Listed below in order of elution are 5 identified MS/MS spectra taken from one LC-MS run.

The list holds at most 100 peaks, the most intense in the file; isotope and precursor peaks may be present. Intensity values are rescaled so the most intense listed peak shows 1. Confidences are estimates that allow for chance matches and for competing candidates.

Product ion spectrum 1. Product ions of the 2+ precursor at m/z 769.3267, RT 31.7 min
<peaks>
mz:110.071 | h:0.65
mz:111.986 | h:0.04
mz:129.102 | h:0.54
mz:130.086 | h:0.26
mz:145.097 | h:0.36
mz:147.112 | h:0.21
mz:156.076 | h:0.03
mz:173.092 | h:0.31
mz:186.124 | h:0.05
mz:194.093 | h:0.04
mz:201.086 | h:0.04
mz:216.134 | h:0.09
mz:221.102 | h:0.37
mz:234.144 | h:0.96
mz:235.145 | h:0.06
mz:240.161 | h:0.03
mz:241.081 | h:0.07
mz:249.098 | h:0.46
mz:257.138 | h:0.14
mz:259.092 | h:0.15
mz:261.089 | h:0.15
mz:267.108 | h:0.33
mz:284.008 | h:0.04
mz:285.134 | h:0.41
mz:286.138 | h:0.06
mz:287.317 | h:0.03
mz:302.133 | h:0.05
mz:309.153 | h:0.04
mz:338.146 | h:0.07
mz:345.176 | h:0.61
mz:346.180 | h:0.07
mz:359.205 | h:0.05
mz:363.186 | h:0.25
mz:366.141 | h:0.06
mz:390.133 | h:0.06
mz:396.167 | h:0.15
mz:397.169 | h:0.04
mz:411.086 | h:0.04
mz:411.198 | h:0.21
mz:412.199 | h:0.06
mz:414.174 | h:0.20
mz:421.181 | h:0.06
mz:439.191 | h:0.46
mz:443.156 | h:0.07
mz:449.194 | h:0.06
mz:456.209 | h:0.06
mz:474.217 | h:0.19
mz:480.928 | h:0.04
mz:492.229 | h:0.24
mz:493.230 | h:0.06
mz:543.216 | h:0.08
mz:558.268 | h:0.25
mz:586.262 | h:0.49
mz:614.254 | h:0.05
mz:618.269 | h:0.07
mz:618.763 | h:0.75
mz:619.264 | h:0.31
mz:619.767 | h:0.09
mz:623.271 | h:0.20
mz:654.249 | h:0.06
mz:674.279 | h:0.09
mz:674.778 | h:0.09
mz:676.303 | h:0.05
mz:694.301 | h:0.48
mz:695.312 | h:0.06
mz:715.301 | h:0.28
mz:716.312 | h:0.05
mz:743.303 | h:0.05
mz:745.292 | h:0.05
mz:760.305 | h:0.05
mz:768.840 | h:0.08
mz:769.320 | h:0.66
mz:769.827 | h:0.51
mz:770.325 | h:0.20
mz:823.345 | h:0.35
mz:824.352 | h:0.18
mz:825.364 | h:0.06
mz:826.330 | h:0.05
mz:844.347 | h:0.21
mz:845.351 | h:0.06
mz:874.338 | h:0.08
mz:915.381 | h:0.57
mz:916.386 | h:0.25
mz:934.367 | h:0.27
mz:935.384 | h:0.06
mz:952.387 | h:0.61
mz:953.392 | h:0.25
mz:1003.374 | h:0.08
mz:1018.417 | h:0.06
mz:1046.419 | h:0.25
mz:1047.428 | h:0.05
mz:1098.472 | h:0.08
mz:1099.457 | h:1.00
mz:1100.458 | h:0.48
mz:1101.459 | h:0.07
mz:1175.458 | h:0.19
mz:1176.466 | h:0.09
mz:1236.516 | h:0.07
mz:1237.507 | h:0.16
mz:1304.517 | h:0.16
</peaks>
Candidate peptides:
* TAEHFQ[+0.9840]EAMEESK - confident, 99%
Modifications: deamidation on Q6
Monoisotopic mass: 1536.6402 Da
Protein: 45 kDa calcium-binding protein (SDF4, Q9BRK5)
Protein positions: 131-143
Peak annotations:
1099.457,y9
234.144,y2
618.763,y10++
769.320,p++
110.071,Imm-H
952.387,y8
345.176,y3-H2O
915.381,b8
129.102,y1-H2O
769.827,p++ 13C
586.262,b5
1100.458,y9 13C
694.301,y6
439.191,b4
249.098,int EH-H2O
285.134,int HF
145.097,a2
823.345,y7
267.108,int EH
173.092,b2
619.264,y10++ 13C
715.301,b6
934.367,y8-H2O
130.086,y1-NH3
558.268,a5
953.392,y8 13C
916.386,b8 13C
363.186,y3
1046.419,b9
492.229,y4
411.198,a4
844.347,b7
147.112,y1
623.271,y5
770.325,p++ 13C2
414.174,int EHF
474.217,y4-H2O
1175.458,b10
824.352,y7 13C
1304.517,b11
261.089,int ME
396.167,int EHF-H2O
259.092,int Q[+0.9840]E
257.138,int HF-CO
216.134,y2-H2O
1176.466,b10 13C
674.778,y11-NH3++
619.767,y10++ 13C2
674.279,y11-H2O++
543.216,int EHFQ[+0.9840]
338.146,int AEH
346.180,y3-H2O 13C
241.081,int Q[+0.9840]E-H2O
1236.516,y10
1101.459,y9 13C2
845.351,b7 13C
286.138,int HF 13C
449.194,b8-H2O++
390.133,int MEE
421.181,b4-H2O
493.230,y4 13C
412.199,a4 13C
235.145,y2 13C
826.330,b7-H2O
1047.428,b9 13C
676.303,y6-H2O
302.133,b3
397.169,int EHF-H2O 13C
201.086,int AE

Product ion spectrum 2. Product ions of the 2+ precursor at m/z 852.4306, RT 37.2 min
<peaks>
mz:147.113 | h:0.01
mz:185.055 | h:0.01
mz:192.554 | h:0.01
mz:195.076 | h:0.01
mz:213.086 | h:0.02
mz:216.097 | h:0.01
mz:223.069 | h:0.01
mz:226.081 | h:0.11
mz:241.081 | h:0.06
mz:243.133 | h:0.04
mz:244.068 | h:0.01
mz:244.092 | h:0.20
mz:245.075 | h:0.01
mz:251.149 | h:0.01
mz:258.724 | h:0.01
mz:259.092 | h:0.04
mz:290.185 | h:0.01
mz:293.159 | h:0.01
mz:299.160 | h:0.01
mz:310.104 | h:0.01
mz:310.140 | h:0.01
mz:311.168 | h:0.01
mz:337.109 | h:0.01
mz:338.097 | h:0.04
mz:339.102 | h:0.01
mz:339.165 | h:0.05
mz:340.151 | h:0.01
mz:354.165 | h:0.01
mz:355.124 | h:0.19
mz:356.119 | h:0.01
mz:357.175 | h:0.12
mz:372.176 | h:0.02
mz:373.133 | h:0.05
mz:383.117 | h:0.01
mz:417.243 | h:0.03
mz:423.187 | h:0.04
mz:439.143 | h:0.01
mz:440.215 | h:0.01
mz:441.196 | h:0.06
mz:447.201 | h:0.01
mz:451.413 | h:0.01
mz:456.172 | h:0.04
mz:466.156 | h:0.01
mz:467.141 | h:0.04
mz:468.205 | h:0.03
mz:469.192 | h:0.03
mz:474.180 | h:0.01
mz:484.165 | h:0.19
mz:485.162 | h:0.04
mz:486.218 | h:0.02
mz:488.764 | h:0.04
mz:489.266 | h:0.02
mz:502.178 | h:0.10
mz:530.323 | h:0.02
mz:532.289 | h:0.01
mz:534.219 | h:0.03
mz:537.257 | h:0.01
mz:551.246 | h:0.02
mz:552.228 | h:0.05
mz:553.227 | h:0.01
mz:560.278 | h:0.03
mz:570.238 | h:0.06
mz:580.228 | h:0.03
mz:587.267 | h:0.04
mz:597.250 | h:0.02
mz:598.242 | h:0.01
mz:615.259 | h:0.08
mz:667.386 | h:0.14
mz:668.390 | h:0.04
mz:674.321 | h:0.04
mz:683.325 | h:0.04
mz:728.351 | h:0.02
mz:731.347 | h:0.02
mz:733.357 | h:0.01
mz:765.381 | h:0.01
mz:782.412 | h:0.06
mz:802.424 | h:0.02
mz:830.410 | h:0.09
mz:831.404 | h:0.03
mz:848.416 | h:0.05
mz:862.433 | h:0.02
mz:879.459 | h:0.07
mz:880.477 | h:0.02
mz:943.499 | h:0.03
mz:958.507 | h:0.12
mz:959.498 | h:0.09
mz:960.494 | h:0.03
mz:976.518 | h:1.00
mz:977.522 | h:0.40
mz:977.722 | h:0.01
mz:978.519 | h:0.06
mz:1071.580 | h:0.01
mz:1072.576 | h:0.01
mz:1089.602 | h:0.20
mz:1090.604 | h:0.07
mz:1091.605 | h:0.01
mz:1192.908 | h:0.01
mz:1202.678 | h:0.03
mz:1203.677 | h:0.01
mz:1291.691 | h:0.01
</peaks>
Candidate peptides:
* EENEILPPDHLNGVK - confident, 99%
Modifications: none
Monoisotopic mass: 1702.8526 Da
Protein: 45 kDa calcium-binding protein (SDF4, Q9BRK5)
Protein positions: 52-66
Peak annotations:
976.518,y9
977.522,y9 13C
244.092,int EN
1089.602,y10
484.165,b4-H2O
355.124,b3-H2O
667.386,y6
357.175,int NEI
958.507,y9-H2O
226.081,int EN-H2O
502.178,b4
959.498,y9-NH3
615.259,b5
879.459,y8
1090.604,y10 13C
782.412,y7
241.081,b2-H2O
978.519,y9 13C2
373.133,b3
339.165,int NEI-H2O
488.764,y9++
243.133,int EI
674.321,int PPDHLN
259.092,b2
668.390,y6 13C
587.267,a5
417.243,y4
560.278,int PPDHL
1202.678,y11
960.494,y9-NH3 13C
486.218,int ENEI
597.250,b5-H2O
489.266,y9++ 13C
728.351,b6
862.433,y8-NH3
213.086,int PD
530.323,y5
1091.605,y10 13C2
474.180,a4
447.201,int PPDH
1072.576,y10-NH3
1203.677,y11 13C
216.097,int EN-CO
598.242,b5-NH3
147.113,y1
765.381,y7-NH3
1071.580,y10-H2O
310.140,int PPD
251.149,int HL

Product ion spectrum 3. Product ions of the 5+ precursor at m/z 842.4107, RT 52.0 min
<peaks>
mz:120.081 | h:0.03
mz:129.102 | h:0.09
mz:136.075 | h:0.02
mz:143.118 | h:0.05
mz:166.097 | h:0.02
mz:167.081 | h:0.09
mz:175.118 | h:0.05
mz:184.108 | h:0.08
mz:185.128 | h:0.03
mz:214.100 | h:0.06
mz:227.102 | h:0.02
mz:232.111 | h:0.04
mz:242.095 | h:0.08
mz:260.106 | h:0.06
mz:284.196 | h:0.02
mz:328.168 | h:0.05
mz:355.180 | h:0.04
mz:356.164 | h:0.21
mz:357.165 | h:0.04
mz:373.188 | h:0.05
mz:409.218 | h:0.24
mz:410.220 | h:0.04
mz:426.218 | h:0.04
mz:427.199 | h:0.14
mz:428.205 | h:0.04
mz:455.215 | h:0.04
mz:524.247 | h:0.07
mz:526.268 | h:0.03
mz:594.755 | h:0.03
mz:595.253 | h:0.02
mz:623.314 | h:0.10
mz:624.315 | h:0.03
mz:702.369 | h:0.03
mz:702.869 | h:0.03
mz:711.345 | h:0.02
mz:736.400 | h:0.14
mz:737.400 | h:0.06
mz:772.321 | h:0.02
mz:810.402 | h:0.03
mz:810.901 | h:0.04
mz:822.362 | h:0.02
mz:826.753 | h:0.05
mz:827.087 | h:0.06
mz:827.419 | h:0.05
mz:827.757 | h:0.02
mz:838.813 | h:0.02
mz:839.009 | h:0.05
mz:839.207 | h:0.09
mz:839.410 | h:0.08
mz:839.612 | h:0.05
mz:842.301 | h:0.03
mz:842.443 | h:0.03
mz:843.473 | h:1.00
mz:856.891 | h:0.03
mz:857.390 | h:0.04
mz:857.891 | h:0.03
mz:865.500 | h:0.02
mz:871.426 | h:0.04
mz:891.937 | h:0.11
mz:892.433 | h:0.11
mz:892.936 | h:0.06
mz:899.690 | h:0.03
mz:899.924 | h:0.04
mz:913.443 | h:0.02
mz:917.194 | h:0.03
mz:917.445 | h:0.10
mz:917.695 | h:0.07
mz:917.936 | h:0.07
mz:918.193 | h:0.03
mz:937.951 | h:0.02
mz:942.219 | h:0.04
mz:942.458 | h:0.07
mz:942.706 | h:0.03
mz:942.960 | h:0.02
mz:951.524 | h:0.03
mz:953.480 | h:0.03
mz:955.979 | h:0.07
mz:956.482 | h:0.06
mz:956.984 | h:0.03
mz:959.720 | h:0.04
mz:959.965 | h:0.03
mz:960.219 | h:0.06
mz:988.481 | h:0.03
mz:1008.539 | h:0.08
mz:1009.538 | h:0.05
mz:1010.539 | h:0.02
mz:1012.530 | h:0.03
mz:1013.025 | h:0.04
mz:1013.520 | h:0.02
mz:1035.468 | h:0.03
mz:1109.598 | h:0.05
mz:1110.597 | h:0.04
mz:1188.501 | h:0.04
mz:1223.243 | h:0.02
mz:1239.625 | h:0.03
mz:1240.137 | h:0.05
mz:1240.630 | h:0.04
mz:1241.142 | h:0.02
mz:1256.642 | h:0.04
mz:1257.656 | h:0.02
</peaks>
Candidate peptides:
* QMIAVADENQNHHLEPEEVLKYSEFFTGSKLVDYAR - confident, 99%
Modifications: none
Monoisotopic mass: 4207.0321 Da
Protein: 45 kDa calcium-binding protein (SDF4, Q9BRK5)
Protein positions: 321-356
Peak annotations:
409.218,y3
356.164,b3-NH3
427.199,b4-NH3
736.400,y6
891.937,y15++
892.433,y15++ 13C
623.314,y5
839.207,p-NH3^5 13C
242.095,b2-H2O
1008.539,y9
839.410,p-NH3^5 13C2
955.979,y16++
524.247,y4
827.087,y21+++ 13C
260.106,b2
892.936,y15++ 13C2
737.400,y6 13C
956.482,y16++ 13C
1240.137,y21++ 13C
1109.598,y10
175.118,y1
839.612,p-NH3^5 13C3
839.009,p-NH3^5
827.419,y21+++ 13C2
826.753,y21+++
373.188,b3
1009.538,y9 13C
857.390,b15-NH3++
426.218,b4-H2O
410.220,y3 13C
355.180,b3-H2O
810.901,y14++ 13C
1013.025,y17++ 13C
1110.597,y10 13C
232.111,a2
1240.630,y21++ 13C2
455.215,int PEEV
1256.642,y11
357.165,b3-NH3 13C
428.205,b4-NH3 13C
810.402,y14++
856.891,b15-H2O++
1239.625,y21++
185.128,int IA
702.369,y12++
857.891,b15-NH3++ 13C
120.081,Imm-F
1012.530,y17++
951.524,y8
526.268,b5-NH3
624.315,y5 13C
956.984,y16++ 13C2
702.869,y12++ 13C
827.757,y21+++ 13C3
1257.656,y11 13C
136.075,Imm-Y
711.345,b7-H2O
838.813,p-H2O^5
1010.539,y9 13C2
284.196,int IAV
1013.520,y17++ 13C2
1241.142,y21++ 13C3
227.102,int EP

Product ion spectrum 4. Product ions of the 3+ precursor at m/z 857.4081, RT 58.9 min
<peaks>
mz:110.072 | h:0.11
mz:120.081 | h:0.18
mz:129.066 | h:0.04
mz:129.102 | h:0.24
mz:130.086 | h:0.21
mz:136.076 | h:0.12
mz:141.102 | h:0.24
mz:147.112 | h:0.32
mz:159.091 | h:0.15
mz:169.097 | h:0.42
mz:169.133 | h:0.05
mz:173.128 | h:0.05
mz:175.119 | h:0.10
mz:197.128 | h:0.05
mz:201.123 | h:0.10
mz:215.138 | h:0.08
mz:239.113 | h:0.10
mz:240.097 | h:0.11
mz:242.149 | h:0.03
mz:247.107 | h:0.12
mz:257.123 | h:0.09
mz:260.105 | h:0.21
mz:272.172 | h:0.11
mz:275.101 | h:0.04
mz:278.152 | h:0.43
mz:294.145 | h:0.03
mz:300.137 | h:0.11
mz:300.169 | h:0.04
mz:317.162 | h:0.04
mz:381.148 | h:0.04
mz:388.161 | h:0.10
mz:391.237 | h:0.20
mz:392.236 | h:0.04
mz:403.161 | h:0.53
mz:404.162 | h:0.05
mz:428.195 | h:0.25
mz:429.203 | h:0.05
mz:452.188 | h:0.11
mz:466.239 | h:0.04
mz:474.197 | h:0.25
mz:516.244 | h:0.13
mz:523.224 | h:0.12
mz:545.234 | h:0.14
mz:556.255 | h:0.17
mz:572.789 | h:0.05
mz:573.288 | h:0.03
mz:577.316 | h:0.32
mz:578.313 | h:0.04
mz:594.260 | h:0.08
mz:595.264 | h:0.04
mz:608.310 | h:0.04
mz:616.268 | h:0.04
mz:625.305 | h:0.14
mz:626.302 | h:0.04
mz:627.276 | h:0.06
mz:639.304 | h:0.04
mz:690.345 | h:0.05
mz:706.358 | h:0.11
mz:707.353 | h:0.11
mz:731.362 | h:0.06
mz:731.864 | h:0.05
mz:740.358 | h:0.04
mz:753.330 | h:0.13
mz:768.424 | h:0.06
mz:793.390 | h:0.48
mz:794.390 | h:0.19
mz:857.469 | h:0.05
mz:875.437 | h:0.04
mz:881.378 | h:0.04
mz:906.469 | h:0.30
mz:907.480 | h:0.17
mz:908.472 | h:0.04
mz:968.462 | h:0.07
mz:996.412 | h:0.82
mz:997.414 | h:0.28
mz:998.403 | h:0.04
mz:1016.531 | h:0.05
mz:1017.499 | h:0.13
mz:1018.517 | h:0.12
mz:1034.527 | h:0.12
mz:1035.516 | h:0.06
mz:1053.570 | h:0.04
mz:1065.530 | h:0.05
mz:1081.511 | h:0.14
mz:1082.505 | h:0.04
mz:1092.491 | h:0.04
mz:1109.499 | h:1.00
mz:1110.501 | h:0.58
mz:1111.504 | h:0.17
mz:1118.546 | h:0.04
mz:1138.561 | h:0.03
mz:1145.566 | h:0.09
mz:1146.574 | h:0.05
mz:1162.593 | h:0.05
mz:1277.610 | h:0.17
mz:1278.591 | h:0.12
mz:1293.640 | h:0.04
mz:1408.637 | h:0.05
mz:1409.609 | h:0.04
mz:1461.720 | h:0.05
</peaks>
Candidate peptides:
* [-17.0265]-QYQAAAHQDIPAMQQLSEWLMK - confident, 99%
Modifications: cyclisation to pyroglutamate on the N-terminus
Monoisotopic mass: 2569.2094 Da
Protein: Acyl-CoA dehydrogenase family member 11 (ACAD11, Q709F0)
Protein positions: 186-207
Peak annotations:
1109.499,b10
996.412,b9
1110.501,b10 13C
403.161,b3
793.390,y6
278.152,y2
169.097,int PA
147.112,y1
577.316,y4
906.469,y7
997.414,b9 13C
474.197,b4
428.195,int PAMQ
129.102,y1-H2O
141.102,int PA-CO
130.086,y1-NH3
260.105,int MQ
391.237,y3
794.390,y6 13C
1111.504,b10 13C2
556.255,int PAMQQ
907.480,y7 13C
159.091,Imm-W
545.234,b5
1081.511,a10
516.244,int LSEW
1017.499,y8-NH3
753.330,b7
136.076,Imm-Y
1034.527,y8
247.107,a2
300.137,int PAM
452.188,int AHQD
706.358,y5
110.072,Imm-H
388.161,int MQQ
201.123,int LS
257.123,int QQ
1145.566,y9-NH3
731.362,y12++
1016.531,y8-H2O
731.864,y12++ 13C
1408.637,b13
404.162,b3 13C
572.789,y9-H2O++
1461.720,y12
173.128,int LS-CO
1162.593,y9
1146.574,y9-NH3 13C
429.203,int PAMQ 13C
881.378,b8
275.101,b2
300.169,int WL
639.304,b12++
1293.640,y10
381.148,int HQD
616.268,b6
573.288,y9-H2O++ 13C
242.149,int QL

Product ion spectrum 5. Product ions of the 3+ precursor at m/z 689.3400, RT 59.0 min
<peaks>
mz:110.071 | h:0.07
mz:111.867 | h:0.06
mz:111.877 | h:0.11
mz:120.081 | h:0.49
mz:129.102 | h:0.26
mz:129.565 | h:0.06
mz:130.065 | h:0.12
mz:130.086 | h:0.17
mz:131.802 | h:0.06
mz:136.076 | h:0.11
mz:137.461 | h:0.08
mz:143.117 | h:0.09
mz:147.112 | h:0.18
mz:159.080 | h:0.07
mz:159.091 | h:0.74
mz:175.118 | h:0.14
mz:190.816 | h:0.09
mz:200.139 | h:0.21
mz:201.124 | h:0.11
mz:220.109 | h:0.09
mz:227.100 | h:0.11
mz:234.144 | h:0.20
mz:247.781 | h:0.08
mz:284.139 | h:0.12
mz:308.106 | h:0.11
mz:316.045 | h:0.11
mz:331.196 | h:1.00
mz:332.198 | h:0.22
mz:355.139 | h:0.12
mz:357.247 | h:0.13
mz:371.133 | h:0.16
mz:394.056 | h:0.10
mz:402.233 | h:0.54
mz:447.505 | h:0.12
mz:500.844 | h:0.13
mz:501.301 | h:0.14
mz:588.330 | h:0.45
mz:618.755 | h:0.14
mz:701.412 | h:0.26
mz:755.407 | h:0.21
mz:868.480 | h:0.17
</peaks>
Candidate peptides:
* DSWNAGIMTVMSALSVAPSK with an M+1 precursor - probable, 90%
Modifications: none
Monoisotopic mass: 2064.0020 Da
Protein: MICOS complex subunit MIC13 (MICOS13, Q5XKP0)
Protein positions: 82-101
Peak annotations:
331.196,y3
159.091,Imm-W
402.233,y4
588.330,y6
129.102,y1-H2O
701.412,y7
332.198,y3 13C
234.144,y2
147.112,y1
130.086,y1-NH3
371.133,b3-H2O
501.301,y5
201.124,int TV

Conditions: Species sampled: Homo sapiens. The digesting enzyme was trypsin. Fragment ions were generated by HCD.